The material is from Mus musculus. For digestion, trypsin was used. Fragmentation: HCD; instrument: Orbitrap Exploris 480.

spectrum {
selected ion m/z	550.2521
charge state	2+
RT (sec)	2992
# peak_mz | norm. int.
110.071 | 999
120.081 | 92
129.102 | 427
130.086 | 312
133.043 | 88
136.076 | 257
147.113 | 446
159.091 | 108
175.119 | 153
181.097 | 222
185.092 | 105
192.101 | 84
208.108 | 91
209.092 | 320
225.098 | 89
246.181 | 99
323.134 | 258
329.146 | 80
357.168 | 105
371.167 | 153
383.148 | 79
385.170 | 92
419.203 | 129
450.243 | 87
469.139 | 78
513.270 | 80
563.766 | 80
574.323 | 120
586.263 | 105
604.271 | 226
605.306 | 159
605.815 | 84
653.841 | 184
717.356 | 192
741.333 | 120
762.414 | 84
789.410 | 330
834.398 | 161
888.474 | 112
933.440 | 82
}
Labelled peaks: 147.113 is y1, 717.356 is y6, 383.148 is b3, 129.102 is y1-H2O, 130.086 is y1-NH3, 419.203 is y7-NH3^2, 385.170 is PTDA internal, 110.071 is H immonium, 159.091 is W immonium
Possible peptides: {"MNHPTDAWK": "less likely"}